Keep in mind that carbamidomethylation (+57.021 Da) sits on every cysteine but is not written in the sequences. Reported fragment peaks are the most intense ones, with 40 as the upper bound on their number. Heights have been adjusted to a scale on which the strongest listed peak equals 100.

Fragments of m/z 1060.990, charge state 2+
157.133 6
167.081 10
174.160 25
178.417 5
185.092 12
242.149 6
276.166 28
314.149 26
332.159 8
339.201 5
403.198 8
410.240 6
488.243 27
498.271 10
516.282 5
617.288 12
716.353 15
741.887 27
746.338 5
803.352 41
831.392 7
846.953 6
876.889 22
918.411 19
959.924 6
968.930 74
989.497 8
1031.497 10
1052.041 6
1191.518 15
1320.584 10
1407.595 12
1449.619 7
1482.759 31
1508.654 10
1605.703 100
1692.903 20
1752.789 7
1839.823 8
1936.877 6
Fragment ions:
* 276.17 = y2
* 488.24 = y4
* 617.29 = y5
* 716.35 = y6
* 831.39 = y7
* 918.41 = y8
* 1031.50 = y9
* 1191.52 = y10
* 1320.58 = y11
* 1407.60 = y12
* 1508.65 = y13
* 1605.70 = y14
* 803.35 = y14^2+
* 1752.79 = y15
* 876.89 = y15^2+
* 1839.82 = y16
* 1936.88 = y17
* 968.93 = y17^2+
* 516.28 = b5
* 959.92 = y17-18^2+
* 498.27 = b5-18
* 157.13 = a2
* 167.08 = int PS-18
* 185.09 = int PS
* 314.15 = int PSF-18
* 332.16 = int PSF
Proposed peptide: ALPSFPTSECISDVEPDTR, very high, 99%
Monoisotopic mass: 2119.9732 Da
Neutral mass: 2119.965 Da

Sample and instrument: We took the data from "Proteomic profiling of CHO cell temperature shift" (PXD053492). The sample was sourced from Cricetulus griseus. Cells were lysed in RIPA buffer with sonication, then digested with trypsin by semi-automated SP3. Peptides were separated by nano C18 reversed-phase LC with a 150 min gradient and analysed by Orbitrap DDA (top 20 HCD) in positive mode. Experimental condition: strain: CHO-K1 (monoclonal antibody producing); material: cells; medium: SFM-II; treatment: temperature shift to 31 °C. The peptides come from proteins digested with trypsin. The instrument was Orbitrap Eclipse, and the fragmentation method was HCD.